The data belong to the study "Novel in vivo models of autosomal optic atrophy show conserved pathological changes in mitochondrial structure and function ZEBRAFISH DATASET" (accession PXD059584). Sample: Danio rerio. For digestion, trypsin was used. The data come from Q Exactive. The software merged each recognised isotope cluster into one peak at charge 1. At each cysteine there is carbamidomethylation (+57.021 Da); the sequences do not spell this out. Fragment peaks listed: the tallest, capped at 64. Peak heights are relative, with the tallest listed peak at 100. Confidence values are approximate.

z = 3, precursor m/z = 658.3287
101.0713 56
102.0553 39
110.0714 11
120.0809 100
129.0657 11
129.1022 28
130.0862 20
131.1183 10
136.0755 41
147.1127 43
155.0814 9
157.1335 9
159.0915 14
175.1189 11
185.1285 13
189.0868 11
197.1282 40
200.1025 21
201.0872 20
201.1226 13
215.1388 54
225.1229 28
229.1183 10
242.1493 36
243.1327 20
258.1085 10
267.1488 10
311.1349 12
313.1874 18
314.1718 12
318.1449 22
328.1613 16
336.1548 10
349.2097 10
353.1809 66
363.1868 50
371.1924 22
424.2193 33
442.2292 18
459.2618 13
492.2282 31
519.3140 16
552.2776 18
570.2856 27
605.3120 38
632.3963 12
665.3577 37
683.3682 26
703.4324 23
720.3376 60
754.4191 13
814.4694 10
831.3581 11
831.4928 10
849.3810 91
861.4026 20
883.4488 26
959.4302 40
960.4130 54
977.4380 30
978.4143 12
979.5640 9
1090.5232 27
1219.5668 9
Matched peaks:
y1 +K: 147.11
y3 +SE: 363.19
y4 +E: 492.23
y5 +L: 605.31
y6 +D: 720.34
y7 +E: 849.38
y8 +Q: 977.44
y9 +L: 1090.52
y10 +E: 1219.57
b2 +EL: 243.13
b3 +Q: 371.19
b4 +A: 442.23
b5 +Q: 570.29
b6 +L: 683.37
b8 +AE: 883.45
y1-18: 129.10
y1-17: 130.09
y8-18: 959.43
y8-17: 960.41
b2-18: 225.12
b3-18: 353.18
b4-18: 424.22
b5-18: 552.28
b6-18: 665.36
a1: 102.06
a2: 215.14
int LA-28: 157.13
int LA: 185.13
int QA: 200.10
int AE: 201.09
int DL-28: 201.12
int DL: 229.12
int LQ: 242.15
int QE: 258.11
int LQA: 313.19
int LAE: 314.17
int QAQ: 328.16
imm. Q: 101.07
First choice: ELQAQLAELQEDLESEK (0.99)
PTMs: none | Elemental formula: C83H137N21O34 | Mass error: +0.3 ppm | Matched intensity: 71% | Backbone bonds with an ion: 14 of 16 | Measured neutral mass: 1971.964 Da